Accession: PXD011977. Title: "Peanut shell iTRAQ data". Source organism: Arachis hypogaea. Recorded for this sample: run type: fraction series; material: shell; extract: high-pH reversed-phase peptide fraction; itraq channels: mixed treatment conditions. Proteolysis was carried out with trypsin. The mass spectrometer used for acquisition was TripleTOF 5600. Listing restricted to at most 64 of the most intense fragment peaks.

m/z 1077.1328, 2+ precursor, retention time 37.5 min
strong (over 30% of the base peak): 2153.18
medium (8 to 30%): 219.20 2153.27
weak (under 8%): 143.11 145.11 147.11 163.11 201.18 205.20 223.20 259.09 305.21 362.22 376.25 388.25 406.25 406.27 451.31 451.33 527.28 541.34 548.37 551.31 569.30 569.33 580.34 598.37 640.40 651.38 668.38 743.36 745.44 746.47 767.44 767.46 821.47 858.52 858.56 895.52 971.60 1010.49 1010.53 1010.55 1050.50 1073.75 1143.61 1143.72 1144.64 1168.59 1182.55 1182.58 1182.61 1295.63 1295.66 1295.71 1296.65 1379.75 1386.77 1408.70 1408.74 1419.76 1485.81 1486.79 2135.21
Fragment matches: y1 (451.33) | y2 (548.37) | tag ion (305.21) | b6 (821.47) | b3 (580.34) | b1 (376.25) | b4 (651.38) | b11 (1419.76)
Peptide matches: {"[iTRAQ8plex]-AGFAGILLEDQVSPK[iTRAQ8plex]": "good, 90%"}
Calculated mass: 2152.2353 Da
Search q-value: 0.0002
Protein: Uncharacterized protein (Ahy_A04g017068, A0A445D9V5)
Position in protein: 187-201